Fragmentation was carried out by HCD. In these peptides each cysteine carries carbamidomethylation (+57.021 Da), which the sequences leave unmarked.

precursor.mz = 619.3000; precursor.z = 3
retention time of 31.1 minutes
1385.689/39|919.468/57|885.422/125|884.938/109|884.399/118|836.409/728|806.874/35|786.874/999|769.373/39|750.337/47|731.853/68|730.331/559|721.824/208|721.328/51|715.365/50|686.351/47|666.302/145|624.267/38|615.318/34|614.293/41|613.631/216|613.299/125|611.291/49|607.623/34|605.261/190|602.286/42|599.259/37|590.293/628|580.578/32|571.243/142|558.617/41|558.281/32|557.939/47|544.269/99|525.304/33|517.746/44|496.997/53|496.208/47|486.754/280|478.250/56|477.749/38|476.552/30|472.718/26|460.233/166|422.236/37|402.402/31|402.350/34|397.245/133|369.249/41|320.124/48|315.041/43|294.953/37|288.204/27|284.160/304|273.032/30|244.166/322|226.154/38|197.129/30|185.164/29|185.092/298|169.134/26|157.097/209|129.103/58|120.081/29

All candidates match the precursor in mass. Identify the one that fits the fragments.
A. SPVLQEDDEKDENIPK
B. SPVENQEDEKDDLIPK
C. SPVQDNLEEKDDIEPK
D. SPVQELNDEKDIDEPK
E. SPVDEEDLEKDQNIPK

The answer is A, SPVLQEDDEKDENIPK. Matched b and y ion counts: 18 for A, 8 for B, 7 for C, 7 for D and 8 for E.

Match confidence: almost certain, 99%
Peak annotations: [(244.17, "y2"), (715.37, "y6"), (422.24, "y7²⁺"), (486.75, "y8²⁺"), (544.27, "y9²⁺"), (666.30, "y11²⁺"), (730.33, "y12²⁺"), (786.87, "y13²⁺"), (836.41, "y14²⁺"), (557.94, "y14³⁺"), (884.94, "y15²⁺"), (590.29, "y15³⁺"), (185.09, "b2"), (284.16, "b3"), (397.25, "b4"), (525.30, "b5"), (769.37, "b7"), (884.40, "b8"), (750.34, "b13²⁺"), (806.87, "b14²⁺"), (129.10, "y1-H2O"), (226.15, "y2-H2O"), (477.75, "y8-H2O²⁺"), (721.33, "y12-H2O²⁺"), (721.82, "y12-NH3²⁺"), (157.10, "a2"), (369.25, "a4"), (613.30, "precursor-H2O³⁺"), (613.63, "precursor-NH3³⁺"), (169.13, "int. PV-CO"), (197.13, "int. PV")]